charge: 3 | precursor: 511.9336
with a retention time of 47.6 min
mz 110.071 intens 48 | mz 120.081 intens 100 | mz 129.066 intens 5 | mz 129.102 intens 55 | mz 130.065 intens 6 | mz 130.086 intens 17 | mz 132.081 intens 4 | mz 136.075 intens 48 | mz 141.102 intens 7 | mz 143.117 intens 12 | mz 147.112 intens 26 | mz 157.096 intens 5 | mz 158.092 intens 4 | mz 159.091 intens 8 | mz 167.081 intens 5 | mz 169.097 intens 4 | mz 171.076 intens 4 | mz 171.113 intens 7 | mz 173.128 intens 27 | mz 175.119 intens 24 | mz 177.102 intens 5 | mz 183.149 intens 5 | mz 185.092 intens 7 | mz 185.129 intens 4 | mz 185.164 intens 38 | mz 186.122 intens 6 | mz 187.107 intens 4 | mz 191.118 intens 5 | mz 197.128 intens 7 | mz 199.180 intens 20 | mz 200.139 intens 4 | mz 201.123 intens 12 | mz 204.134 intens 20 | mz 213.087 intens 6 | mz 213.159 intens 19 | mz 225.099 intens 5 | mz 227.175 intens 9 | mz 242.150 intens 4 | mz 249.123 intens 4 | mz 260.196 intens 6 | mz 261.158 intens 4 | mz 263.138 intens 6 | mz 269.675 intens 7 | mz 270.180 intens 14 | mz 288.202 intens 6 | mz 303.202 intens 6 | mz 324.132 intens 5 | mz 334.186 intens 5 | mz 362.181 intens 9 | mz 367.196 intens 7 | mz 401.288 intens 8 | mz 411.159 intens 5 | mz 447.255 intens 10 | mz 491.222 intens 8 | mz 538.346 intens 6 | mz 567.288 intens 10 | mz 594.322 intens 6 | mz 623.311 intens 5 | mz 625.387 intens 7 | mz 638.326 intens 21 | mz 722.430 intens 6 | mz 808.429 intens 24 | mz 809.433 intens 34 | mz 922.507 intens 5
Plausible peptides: {"(pyro)-QLHEFSSPSHLLR": "99%"}
Molecular formula: C69H104N20O20
Theoretical neutral mass: 1532.7736 Da
Precursor error: +3.5 ppm
Intensity explained: 29%
Bond coverage: 7 of 12
Organism: Homo sapiens
Order not fixed by the main ion series: Q1-H3, F5-S7, P8-S9
Identified fragments:
ion	m/z
y1 +R	175.12
y2 +L	288.20
y3 +L	401.29
y4 +H	538.35
y4(2+)	269.68
y6 +PS	722.43
b3 +(pyro)-QLH	362.18
b4 +E	491.22
y1-NH3	158.09
y4-NH3(2+)	261.16
a2	197.13
a3	334.19
imm(H)	110.07
imm(F)	120.08

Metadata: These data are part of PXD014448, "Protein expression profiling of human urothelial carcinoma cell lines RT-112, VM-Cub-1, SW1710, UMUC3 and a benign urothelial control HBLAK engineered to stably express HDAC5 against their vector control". The specimen is from Homo sapiens. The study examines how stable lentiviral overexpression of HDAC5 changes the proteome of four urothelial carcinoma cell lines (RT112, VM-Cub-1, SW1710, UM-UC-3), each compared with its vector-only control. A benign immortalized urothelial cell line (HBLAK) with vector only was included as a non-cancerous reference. Recorded for this sample: strain: RT-112; material: cultured cells; genotype: HDAC5 overexpression (lentiviral); health: urothelial carcinoma; medium: DMEM GlutaMAX with 10% fetal calf serum. Peptides were produced with trypsin as the protease. Run on Q Exactive, fragmented with HCD.